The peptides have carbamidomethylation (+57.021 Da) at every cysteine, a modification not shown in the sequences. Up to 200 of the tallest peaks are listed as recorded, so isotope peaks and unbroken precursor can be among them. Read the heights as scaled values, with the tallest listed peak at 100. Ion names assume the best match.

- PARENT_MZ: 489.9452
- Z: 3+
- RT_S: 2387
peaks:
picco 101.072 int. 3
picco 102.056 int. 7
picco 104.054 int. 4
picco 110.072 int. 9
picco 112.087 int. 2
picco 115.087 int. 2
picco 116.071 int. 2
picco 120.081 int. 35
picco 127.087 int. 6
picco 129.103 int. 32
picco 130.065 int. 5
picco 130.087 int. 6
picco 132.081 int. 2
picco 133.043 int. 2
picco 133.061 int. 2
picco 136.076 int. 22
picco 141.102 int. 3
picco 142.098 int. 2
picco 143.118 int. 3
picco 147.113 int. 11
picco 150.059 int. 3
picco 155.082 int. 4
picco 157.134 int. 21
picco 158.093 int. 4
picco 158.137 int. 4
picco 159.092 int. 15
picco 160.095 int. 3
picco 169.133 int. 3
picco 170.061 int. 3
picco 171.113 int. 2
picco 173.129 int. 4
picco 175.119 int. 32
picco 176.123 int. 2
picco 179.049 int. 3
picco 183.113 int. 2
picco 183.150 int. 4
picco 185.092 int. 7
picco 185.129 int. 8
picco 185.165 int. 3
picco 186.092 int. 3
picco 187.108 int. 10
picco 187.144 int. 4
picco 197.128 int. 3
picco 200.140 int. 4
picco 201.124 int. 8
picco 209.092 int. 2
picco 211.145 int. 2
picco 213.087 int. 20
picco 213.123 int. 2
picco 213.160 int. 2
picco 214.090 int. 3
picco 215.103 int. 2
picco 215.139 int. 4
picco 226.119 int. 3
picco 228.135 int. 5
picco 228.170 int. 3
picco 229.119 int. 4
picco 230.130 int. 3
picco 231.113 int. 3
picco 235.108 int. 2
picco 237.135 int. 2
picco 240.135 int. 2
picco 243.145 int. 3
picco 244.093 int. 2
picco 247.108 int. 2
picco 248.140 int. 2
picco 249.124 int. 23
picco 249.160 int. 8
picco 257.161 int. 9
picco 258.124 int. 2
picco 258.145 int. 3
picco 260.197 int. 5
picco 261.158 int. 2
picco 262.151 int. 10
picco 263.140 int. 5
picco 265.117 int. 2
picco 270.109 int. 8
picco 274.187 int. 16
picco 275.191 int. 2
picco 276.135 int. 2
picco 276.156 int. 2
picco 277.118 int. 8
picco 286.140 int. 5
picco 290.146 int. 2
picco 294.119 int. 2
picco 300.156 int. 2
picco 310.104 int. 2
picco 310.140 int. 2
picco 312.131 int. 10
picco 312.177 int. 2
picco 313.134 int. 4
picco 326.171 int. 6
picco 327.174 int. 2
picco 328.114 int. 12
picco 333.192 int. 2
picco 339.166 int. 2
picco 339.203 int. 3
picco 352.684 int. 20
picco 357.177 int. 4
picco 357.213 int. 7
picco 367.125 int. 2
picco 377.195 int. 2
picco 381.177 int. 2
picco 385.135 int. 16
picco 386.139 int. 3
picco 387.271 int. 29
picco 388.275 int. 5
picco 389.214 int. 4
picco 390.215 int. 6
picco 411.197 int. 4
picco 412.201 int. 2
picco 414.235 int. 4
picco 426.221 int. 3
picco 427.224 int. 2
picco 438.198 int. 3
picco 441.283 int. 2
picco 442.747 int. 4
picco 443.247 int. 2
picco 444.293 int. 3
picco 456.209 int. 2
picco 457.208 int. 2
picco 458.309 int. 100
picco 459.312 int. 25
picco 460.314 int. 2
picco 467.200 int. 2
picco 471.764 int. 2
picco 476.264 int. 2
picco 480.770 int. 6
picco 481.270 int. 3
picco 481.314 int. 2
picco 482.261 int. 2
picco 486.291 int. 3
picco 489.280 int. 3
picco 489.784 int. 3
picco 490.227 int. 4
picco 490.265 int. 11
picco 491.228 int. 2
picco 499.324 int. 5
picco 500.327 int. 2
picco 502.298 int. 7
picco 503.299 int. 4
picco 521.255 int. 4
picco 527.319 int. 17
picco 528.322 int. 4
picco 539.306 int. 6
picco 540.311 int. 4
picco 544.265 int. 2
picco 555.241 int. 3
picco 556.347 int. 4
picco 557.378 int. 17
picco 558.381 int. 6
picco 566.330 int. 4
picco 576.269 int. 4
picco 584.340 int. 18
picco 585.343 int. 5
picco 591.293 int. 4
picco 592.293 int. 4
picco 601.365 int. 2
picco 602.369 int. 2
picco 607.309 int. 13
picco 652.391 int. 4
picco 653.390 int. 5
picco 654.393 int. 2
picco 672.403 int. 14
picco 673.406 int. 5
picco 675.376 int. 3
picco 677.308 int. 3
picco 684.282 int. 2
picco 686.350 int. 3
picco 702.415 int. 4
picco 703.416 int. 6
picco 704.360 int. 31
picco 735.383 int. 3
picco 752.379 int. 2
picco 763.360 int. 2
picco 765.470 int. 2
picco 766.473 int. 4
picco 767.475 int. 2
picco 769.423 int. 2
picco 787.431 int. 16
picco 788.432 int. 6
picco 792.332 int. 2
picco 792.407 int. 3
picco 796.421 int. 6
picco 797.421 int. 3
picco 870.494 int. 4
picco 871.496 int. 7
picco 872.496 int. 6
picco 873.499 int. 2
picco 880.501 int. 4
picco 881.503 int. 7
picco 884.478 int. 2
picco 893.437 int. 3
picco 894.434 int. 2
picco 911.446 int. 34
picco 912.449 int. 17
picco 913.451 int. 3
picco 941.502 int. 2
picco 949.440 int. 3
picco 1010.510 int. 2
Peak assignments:
175.119 → y1 +R
274.187 → y2 +V
387.271 → y3 +I
458.309 → y4 +A
557.378 → y5 +V
672.403 → y6 +D
787.431 → y7 +D
884.478 → y8 +P
442.747 → y8^2+
941.502 → y9 +G
228.170 → b2 +KV
357.213 → b3 +E
414.235 → b4 +G
527.319 → b5 +L
584.340 → b6 +G
796.421 → b8 +PD
911.446 → b9 +D
1010.510 → b10 +V
158.093 → y1-17
257.161 → y2-17
441.283 → y4-17
769.423 → y7-18
211.145 → b2-17
339.203 → b3-18
566.330 → b6-18
893.437 → b9-18
499.324 → a5
556.347 → a6
228.135 → GLG internal
270.109 → GPD internal
286.140 → VEG internal
300.156 → EGL internal
328.114 → PDD internal
357.177 → EGLG internal
385.135 → GPDD internal
102.056 → immonium E
112.087 → immonium R-17
176.123 → y1 M+1
275.191 → y2 M+1
386.139 → GPDD internal M+1
388.275 → y3 M+1
443.247 → y8^2+ M+1
459.312 → y4 M+1
460.314 → y4 M+2
500.327 → a5 M+1
528.322 → b5 M+1
558.381 → y5 M+1
585.343 → b6 M+1
673.406 → y6 M+1
788.432 → y7 M+1
797.421 → b8 M+1
894.434 → b9-18 M+1
912.449 → b9 M+1
913.451 → b9 M+2
Match: KVEGLGPDDVAIVR (confidence 99%)
Elemental formula: C64H110N18O21
Monoisotopic mass: 1466.8093 Da
Error: +3.0 ppm
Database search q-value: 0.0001
Protein: Filamin-A-like (LOC116305872, A0A6P8IWE9)
Position in protein: 1425-1438
Measured neutral mass: 1466.814 Da
Peptide ends: one end was not made by the enzyme

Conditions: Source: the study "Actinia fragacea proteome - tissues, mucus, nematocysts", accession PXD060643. Sample origin: Actinia fragacea. The sample: extract: SDT buffer protein extract, trypsin digest. Protease for the digest: trypsin. Acquisition: HCD on Q Exactive HF.